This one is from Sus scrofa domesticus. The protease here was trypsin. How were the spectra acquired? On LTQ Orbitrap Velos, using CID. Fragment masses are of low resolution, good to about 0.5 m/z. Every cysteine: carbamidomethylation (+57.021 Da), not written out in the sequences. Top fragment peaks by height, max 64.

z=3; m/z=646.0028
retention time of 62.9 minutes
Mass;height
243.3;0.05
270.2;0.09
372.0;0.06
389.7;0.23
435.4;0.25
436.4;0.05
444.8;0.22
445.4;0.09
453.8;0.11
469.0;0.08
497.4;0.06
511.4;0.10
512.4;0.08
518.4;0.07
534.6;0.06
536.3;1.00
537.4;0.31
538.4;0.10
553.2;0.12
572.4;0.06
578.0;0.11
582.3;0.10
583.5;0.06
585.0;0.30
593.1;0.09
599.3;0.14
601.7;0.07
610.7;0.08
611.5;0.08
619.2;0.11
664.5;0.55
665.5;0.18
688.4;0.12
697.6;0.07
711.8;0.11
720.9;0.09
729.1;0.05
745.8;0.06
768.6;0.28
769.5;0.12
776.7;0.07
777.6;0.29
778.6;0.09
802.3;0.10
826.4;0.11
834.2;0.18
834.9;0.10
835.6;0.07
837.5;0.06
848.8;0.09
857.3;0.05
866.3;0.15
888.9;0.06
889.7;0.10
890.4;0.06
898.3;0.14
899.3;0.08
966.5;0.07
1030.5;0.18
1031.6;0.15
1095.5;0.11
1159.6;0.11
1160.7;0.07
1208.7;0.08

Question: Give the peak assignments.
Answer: b2 (270.2) | y3 (435.4) | y3 13C (436.4) | y7-H2O++ (444.8) | y7++ (453.8) | b4 (497.4) | y8++ (511.4) | y4 (536.3) | y4 13C (537.4) | y9++ (585.0) | y14+++ (599.3) | y5 (664.5) | y5 13C (665.5) | b6 (768.6) | b6 13C (769.5) | y6 (777.6) | y6 13C (778.6) | y13++ (834.2) | y14++ (898.3) | b8 (1030.5) | b9 (1159.6) | b9 13C (1160.7)

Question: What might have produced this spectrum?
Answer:
* (+42.01)-VQNIRDM(+15.99)DELKTFLR	very strong, 99%

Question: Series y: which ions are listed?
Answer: y3, y4, y5, y6, y7, y8, y9, y13 and y14.

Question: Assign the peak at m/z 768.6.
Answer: m/z 768.6 is assigned as b6, that is, the first 6 residues (VQNIRD), charge 1+.

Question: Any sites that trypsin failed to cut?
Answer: Cleavage did not occur after R5 and K11; the total is 2.

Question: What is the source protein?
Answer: Thioredoxin domain-containing protein 8 (TXNDC8, A0A8D0J108), residues 2 to 16.